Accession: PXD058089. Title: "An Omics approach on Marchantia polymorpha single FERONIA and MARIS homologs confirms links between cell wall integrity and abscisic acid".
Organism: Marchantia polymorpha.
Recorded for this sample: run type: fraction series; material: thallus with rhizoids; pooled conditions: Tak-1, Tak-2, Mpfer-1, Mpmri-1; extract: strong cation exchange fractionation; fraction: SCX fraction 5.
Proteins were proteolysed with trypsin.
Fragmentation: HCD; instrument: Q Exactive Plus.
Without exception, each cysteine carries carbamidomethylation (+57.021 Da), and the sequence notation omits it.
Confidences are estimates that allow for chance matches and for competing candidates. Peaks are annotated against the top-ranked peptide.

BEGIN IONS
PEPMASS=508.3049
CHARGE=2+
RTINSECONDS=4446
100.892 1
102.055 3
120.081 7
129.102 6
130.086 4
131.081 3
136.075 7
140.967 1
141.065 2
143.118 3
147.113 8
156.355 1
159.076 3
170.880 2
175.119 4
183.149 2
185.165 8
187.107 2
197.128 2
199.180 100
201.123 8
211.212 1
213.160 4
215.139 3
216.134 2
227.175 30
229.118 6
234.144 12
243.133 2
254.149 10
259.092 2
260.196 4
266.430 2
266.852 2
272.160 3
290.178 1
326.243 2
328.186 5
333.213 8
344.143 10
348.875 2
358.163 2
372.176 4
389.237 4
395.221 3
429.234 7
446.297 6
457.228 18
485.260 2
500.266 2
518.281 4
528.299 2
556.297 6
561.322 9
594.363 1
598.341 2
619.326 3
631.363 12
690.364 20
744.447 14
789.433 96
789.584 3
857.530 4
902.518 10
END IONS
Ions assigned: {"147.113": "y1 +K", "234.144": "y2 +S", "333.213": "y3 +V", "446.297": "y4 +L", "561.322": "y5 +D", "690.364": "y6 +E", "789.433": "y7 +V", "395.221": "y7^2", "902.518": "y8 +I", "227.175": "b2 +LI", "326.243": "b3 +V", "129.102": "y1-H2O", "130.086": "y1-NH3", "216.134": "y2-H2O", "215.139": "y4-NH3^2", "272.160": "y5-H2O^2", "199.180": "a2", "185.165": "internal-IV-CO", "187.107": "internal-VS", "201.123": "internal-VE-CO", "213.160": "internal-IV", "229.118": "internal-VE", "328.186": "internal-DLV", "344.143": "internal-VED", "358.163": "internal-EDL", "457.228": "internal-IVED", "102.055": "E immonium"}
Peptide call: LIVEDLVSK
Chance of being right: 75%
Other contenders: LLVEDIVSK (20%)
Measured neutral mass: 1014.595 Da